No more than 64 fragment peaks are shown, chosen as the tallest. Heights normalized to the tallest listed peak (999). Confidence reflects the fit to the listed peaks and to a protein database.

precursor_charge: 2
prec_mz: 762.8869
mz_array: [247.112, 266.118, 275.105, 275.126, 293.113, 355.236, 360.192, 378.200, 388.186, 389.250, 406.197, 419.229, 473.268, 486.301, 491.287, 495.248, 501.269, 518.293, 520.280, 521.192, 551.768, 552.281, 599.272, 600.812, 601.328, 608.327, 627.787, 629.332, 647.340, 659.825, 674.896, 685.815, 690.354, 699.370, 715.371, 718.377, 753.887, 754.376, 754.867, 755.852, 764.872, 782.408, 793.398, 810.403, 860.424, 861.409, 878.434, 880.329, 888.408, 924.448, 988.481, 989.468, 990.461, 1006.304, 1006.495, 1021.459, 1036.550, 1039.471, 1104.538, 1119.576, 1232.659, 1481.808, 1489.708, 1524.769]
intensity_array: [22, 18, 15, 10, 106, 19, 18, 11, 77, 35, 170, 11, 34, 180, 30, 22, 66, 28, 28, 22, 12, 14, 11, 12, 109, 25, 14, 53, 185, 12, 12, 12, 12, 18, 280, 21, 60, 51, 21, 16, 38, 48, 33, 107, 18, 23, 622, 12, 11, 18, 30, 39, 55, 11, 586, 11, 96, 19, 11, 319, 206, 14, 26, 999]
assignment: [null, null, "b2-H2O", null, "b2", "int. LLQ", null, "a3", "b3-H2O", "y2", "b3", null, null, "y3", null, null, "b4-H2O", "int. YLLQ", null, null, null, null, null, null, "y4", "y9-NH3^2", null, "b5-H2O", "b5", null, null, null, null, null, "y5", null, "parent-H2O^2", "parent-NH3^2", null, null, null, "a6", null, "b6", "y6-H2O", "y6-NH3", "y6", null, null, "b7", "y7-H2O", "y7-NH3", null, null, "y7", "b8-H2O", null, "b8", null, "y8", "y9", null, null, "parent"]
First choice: EYLLQYNDPK[hydroxyisobutyryl]R
Match confidence: 0.90
Modified residues: hydroxyisobutyrylation on K10 | Formula: C69H105N17O22 | Monoisotopic mass: 1523.7620 Da | Mass error: -1.8 ppm | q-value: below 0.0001 | Protein: NADH dehydrogenase [ubiquinone] 1 beta subcomplex subunit 4 (Ndufb4, Q9CQC7) | Position in protein: 46-56 | Species: Mus musculus

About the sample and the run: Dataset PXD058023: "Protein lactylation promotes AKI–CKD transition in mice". Species sampled: Mus musculus. The sample: material: kidney. Proteins were cut into peptides with trypsin. Instrument of acquisition: timsTOF Pro. Fragment peaks have been charge-reduced to 1+ wherever their charge could be determined.